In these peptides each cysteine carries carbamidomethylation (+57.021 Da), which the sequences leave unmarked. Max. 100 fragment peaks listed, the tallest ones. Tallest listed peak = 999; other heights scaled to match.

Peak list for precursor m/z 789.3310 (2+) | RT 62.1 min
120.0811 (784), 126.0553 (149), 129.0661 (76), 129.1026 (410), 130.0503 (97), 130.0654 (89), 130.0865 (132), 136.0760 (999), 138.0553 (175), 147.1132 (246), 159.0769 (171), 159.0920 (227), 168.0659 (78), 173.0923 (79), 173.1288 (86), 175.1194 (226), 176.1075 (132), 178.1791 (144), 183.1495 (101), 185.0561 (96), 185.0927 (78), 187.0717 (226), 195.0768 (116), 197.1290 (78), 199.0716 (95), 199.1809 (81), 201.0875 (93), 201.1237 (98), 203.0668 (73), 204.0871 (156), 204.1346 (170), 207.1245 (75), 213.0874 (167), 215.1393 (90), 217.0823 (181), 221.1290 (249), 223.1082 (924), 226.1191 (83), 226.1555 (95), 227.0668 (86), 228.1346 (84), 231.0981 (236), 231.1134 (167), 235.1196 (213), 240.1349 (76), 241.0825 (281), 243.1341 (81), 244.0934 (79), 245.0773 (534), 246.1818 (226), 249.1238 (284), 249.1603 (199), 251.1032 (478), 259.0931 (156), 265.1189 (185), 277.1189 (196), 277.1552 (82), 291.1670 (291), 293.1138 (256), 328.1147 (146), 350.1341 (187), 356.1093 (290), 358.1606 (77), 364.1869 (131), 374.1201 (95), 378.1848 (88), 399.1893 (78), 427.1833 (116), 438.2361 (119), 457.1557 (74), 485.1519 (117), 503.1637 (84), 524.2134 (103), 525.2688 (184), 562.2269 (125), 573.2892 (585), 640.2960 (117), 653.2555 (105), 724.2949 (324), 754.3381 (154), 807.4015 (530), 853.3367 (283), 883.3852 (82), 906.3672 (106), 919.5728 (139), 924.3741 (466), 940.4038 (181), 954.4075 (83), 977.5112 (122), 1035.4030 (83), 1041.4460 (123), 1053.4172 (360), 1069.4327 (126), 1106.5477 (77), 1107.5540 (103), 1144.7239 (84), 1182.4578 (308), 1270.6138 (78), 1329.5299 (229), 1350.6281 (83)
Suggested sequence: no confident match
Measured neutral mass: 1576.647 Da

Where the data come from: Experimental condition: organism: Mus musculus; material: brain; treatment: sialidase. enzyme=trypsin. Which instrument and fragmentation? Orbitrap Fusion Lumos and HCD.